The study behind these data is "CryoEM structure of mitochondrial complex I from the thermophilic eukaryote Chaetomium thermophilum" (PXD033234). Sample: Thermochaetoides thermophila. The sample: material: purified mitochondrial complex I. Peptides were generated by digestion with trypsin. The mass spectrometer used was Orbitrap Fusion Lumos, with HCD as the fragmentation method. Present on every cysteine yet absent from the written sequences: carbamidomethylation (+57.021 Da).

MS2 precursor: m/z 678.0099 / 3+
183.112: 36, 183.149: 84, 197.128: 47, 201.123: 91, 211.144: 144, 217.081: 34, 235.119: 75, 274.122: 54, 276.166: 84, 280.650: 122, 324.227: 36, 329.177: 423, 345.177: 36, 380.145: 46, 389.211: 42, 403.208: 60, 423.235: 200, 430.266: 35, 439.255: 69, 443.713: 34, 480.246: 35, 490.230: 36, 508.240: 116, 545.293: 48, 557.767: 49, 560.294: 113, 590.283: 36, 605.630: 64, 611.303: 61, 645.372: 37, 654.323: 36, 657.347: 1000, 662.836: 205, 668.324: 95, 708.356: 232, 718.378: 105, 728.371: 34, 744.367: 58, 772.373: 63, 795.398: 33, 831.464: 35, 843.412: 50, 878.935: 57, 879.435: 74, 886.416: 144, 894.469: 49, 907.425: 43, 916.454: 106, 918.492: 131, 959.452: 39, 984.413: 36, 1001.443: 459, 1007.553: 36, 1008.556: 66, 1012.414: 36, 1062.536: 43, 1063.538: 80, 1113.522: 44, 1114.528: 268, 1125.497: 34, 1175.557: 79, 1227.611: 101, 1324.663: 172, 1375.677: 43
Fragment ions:
276.166 → y2+ +TR
423.235 → y3+ +F
560.294 → y4+ +H
280.650 → y4++
657.347 → y5+ +P
329.177 → y5++
772.373 → y6+ +D
886.416 → y7+ +N
443.713 → y7++
1001.443 → y8+ +D
1114.528 → y9+ +I
557.767 → y9++
1227.611 → y10+ +L
1324.663 → y11+ +P
662.836 → y11++
744.367 → y12++ +Y
916.454 → y15++ +KTD
611.303 → y15+++
201.123 → b2+ +TV
430.266 → b4+ +KT
545.293 → b5+ +D
708.356 → b6+ +Y
403.208 → b7++ +P
918.492 → b8+ +L
1375.677 → b12+
878.935 → b15++ +PHF
984.413 → y8-NH3+
654.323 → y11-NH3++
183.112 → b2-H2O+
183.149 → PL-CO internal
211.144 → PL internal
217.081 → TD internal
235.119 → PH internal
324.227 → PLI internal
345.177 → KTD internal
380.145 → TDY internal
439.255 → PLID internal
508.240 → KTDY internal
668.324 → PLIDND internal
879.435 → b15++ M+1
Potential peptides:
1. TVKTDYPLIDNDPHFTR (prob. 99%)
Modifications: none
Chemical formula: C91H138N24O29
Calculated monoisotopic mass: 2031.0062 Da
Protein: NADH-ubiquinone oxidoreductase-like protein (CTHT_0011100, G0S0S8)
Residues whose order the peaks leave open: T1-V2, K3-T4, T16-R17